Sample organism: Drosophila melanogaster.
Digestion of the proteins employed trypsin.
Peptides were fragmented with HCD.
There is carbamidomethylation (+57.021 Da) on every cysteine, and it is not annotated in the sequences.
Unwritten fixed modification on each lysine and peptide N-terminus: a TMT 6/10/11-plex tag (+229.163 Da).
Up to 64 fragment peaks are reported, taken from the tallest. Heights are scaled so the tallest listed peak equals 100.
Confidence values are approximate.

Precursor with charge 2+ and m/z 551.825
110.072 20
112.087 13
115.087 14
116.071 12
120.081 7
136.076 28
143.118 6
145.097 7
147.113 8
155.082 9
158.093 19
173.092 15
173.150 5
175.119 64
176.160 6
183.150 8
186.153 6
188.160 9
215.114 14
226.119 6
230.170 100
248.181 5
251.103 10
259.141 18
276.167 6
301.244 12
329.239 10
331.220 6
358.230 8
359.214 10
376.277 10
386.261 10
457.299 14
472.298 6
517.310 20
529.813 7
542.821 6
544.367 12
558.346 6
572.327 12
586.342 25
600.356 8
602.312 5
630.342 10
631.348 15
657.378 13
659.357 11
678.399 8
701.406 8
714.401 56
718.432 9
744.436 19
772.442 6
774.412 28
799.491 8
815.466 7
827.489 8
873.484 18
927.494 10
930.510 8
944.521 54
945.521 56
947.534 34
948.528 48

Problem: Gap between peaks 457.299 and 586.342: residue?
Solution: The spacing comes out at 129.043. That corresponds to glutamate (E), residue mass 129.043.

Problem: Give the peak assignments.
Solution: 175.119 is y1, 276.167 is y2, 517.310 is y5, 774.412 is y8, 329.239 is b1, 386.261 is b2, 457.299 is b3, 586.342 is b4, 657.378 is b5, 714.401 is b6, 827.489 is b7, 158.093 is y1-NH3, 259.141 is y2-NH3, 301.244 is a1, 558.346 is a4, 799.491 is a7, 542.821 is prec-H2O^2, 112.087 is Imm-R-NH3, 230.170 is tag ion

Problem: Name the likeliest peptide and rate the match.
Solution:
1. VGAEAGITR: high

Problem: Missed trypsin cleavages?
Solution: Zero.